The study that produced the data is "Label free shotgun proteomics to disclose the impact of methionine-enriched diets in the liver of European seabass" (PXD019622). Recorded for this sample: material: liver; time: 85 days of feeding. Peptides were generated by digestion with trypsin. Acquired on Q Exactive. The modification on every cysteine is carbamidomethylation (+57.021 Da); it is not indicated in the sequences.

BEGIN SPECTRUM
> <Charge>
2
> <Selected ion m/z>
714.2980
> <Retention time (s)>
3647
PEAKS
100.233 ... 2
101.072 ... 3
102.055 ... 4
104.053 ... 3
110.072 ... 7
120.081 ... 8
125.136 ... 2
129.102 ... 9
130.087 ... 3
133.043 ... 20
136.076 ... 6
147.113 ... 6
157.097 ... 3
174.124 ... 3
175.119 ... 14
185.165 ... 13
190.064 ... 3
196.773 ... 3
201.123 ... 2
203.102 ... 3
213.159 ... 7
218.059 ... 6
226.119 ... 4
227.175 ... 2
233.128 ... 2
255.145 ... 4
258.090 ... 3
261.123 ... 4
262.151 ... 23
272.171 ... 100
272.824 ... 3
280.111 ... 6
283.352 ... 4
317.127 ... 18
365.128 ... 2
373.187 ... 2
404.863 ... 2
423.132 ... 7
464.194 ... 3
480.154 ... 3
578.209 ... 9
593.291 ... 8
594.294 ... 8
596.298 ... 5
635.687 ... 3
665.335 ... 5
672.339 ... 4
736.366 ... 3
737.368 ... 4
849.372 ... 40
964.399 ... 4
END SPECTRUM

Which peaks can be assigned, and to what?
120.081	imm F
129.102	a(2)
133.043	imm C(cam)
136.076	imm Y
157.097	b(2)
175.119	y(1)
190.064	int(GC-CO)
218.059	int(GC)
233.128	int(PY-CO)
255.145	y(2)-NH3
261.123	int(PY)
272.171	y(2)
317.127	b(3)
365.128	int(GCF)
423.132	int(CFD)
464.194	b(4)
480.154	int(GCFD)
578.209	int(PYSDD)
849.372	y(7)
964.399	y(8)

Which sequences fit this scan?
1. VGCFDPYSDDPR [very high]

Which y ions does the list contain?
y1, y2, y7 and y8.